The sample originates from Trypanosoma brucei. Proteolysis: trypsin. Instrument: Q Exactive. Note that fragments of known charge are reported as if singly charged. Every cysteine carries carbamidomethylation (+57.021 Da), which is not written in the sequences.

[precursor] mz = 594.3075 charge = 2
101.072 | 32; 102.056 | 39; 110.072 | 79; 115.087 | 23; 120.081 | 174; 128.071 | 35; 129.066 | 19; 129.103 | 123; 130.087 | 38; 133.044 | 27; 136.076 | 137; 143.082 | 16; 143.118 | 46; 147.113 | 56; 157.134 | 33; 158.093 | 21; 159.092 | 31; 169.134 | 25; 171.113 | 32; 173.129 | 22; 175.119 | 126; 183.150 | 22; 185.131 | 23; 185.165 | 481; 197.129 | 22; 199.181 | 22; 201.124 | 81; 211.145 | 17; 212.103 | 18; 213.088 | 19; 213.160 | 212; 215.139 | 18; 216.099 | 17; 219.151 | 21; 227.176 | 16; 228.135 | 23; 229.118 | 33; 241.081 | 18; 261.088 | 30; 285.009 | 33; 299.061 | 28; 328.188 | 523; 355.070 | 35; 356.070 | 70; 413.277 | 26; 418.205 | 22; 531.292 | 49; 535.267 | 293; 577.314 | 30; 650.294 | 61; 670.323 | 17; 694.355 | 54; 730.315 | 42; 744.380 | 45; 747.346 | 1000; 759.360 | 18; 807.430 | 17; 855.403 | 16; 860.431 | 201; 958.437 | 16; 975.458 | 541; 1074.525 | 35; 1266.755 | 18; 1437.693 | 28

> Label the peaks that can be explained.
175.119 is y1, 535.267 is y4, 650.294 is y5, 747.346 is y6, 860.431 is y7, 975.458 is y8, 1074.525 is y9, 213.160 is b2, 328.188 is b3, 158.093 is y1-NH3, 730.315 is y6-NH3, 958.437 is y8-NH3, 185.165 is a2, 173.129 is internal-SL-CO, 183.150 is internal-LP-CO, 201.124 is internal-SL, 211.145 is internal-LP, 213.088 is internal-PD, 229.118 is internal-DL, 133.044 is imm. C(cam)

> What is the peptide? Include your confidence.
LVDLPDSLCR
Match confidence: 0.99